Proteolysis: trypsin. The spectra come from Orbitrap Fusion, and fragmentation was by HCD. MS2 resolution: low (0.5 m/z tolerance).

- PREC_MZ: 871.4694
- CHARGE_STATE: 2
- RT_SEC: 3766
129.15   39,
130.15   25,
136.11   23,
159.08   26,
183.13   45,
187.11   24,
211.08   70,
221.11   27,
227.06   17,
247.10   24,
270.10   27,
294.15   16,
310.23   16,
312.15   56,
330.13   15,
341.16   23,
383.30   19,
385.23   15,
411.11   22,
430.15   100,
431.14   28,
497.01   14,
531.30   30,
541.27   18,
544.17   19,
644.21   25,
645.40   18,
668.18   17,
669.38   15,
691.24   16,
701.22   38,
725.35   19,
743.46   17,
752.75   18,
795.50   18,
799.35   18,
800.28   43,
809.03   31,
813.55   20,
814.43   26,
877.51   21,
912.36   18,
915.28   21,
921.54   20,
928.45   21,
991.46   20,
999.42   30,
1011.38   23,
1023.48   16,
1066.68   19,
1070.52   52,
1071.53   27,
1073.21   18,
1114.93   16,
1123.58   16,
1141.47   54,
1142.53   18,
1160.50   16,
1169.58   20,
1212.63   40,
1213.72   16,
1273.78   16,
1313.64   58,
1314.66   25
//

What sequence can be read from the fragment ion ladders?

Precursor m/z = 871.4694, charge = 2+, neutral mass = 1740.924 Da.

y ions, from the C-terminus, starting at water plus a proton (19.018):
y ion 430.15: +411.13 = residues left unassigned
y ion 531.30: +101.15 = T
y ion 644.21: +112.91 = L/I
y ion 701.22: +57.01 = G
y ion 800.28: +99.06 = V
y ion 928.45: +128.17 = K/Q
y ion 999.42: +70.97 = A
y ion 1070.52: +71.10 = A
y ion 1141.47: +70.95 = A
y ion 1212.63: +71.16 = A
y ion 1313.64: +101.01 = T
From the last y ion to the intact peptide (MH+): 428.29 = residues left unassigned

b series from the N-terminal end, starting value H+ (1.007):
b ion 330.13: +329.12 = residues left unassigned
b ion 743.46: +413.33 = residues left unassigned
b ion 814.43: +70.97 = A

Joining the ladders at b 330.13 and y 1313.64: 99.17 = V

Combined: <gap 329.12>VTAAAA(K/Q)VGLT<gap 411.13>. These steps give only the mass of each gap. Each L may be isoleucine.

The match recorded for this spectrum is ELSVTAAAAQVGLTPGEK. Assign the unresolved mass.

ELS accounts for the 329.12 gap (calc. 329.159).
PGEK accounts for the 411.13 gap (calc. 411.212).
The whole peptide comes to 1740.926 Da, against 1740.924 measured.

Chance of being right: 99%
Explained peaks: 430.15 (y4); 1313.64 (y14); 312.15 (b3-18); 1141.47 (y12); 1070.52 (y11); 800.28 (y8); 1212.63 (y13); 129.15 (y1-18); 701.22 (y7); 531.30 (y5); 999.42 (y10); 431.14 (y4 isotope); 1071.53 (y11 isotope); 814.43 (b9); 644.21 (y6); 1314.66 (y14 isotope); 411.11 (b4-18); 928.45 (y9); 725.35 (b8-18); 1142.53 (y12 isotope); 743.46 (b8); 1023.48 (b11-18); 1213.72 (y13 isotope); 1123.58 (y12-18); 330.13 (b3)